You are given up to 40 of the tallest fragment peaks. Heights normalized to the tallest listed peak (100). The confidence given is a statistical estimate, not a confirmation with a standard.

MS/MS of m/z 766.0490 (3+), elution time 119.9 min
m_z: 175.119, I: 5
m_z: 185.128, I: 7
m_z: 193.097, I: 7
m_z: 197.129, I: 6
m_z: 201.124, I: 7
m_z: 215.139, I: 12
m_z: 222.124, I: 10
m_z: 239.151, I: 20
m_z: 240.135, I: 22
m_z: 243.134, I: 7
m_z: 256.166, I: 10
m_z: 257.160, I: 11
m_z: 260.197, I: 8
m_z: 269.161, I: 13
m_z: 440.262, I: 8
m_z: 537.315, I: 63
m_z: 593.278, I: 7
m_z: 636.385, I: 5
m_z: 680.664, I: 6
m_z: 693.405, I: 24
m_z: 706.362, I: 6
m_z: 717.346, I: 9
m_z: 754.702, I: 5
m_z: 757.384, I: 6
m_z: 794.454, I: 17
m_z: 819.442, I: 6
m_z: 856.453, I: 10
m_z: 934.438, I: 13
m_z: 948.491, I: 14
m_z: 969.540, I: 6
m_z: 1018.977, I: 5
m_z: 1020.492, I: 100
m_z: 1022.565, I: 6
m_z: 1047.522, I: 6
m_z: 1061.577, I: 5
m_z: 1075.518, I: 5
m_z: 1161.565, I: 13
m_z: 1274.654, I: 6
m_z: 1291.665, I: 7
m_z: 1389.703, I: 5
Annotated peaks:
y2 +LK 260.20
y16^2 1020.49
y16^3 680.66
b2 +KQ 257.16
b16^2 1018.98
b17^2 +L 1075.52
b2-18 239.15
b2-17 240.14
Peptide: KQPEEYEAFYRDYGLFLK (60%); none of these (40%)
Precursor neutral mass: 2295.125 Da

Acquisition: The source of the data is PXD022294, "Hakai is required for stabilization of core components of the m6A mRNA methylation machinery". Taxon: Drosophila melanogaster. Sample conditions: strain: S2R+; material: cells; silac mix: Hakai knockdown (heavy) vs lacZ control knockdown (light), forward. Proteolytic enzyme: trypsin. Tandem mass spectra were obtained on Q Exactive Plus by means of HCD fragmentation.